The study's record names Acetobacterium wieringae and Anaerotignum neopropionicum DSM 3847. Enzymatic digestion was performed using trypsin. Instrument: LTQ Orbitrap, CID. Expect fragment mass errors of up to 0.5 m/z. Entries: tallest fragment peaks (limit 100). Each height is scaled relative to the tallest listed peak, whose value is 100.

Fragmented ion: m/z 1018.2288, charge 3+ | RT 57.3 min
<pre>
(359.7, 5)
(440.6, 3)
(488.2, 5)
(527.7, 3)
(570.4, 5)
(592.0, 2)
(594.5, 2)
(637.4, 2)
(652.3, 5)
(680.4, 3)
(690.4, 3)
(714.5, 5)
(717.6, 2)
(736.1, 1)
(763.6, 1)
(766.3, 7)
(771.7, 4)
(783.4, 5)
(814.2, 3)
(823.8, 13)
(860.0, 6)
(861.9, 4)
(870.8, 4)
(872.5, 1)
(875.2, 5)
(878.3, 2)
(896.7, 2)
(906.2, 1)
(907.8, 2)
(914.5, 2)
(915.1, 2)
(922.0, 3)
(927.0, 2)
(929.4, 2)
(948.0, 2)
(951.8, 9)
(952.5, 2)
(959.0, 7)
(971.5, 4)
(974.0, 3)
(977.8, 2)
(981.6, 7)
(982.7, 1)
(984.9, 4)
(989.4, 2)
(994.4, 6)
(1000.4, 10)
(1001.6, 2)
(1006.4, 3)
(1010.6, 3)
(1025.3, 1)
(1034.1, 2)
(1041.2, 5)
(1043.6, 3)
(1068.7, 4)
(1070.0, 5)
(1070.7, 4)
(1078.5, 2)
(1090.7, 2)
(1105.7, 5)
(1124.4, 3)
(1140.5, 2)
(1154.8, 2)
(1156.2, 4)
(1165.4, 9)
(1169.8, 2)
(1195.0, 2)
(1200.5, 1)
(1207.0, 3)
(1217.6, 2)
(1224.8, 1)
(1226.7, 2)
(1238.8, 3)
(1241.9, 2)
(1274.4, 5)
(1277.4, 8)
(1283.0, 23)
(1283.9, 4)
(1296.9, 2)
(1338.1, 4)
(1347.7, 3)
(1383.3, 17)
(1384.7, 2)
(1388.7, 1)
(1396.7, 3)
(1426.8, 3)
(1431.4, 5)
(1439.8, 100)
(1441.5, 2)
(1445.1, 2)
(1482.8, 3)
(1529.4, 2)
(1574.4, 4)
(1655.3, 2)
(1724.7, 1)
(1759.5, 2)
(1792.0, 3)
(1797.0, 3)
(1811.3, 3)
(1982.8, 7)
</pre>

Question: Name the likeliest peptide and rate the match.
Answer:
  SLITNKEDLGEALNAGLATAVGAEIIEAIR [99%]

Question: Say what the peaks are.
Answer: 488.2 [y4], 714.5 [y6], 971.5 [y9], 1070.7 [y10], 927.0 [y19++], 951.8 [y28+++], 1070.0 [b22++], 1105.7 [b23++], 1283.0 [b26++], 1347.7 [b27++], 1383.3 [b28++], 1439.8 [b29++]

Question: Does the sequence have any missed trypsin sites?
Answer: 1, on the C-terminal side of K6.

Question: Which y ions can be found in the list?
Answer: y4, y6, y9, y10, y19 and y28.

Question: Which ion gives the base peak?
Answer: m/z 1439.8, ion b29++, the first 29 residues (SLITNKEDLGEALNAGLATAVGAEIIEAI), charge 2+.

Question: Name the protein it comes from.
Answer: CO-methylating acetyl-CoA synthase (ACWI_29210, A0A1F2PET3, Acetobacterium wieringae), residues 70 to 99; the same sequence is also encoded elsewhere (other genes: 1).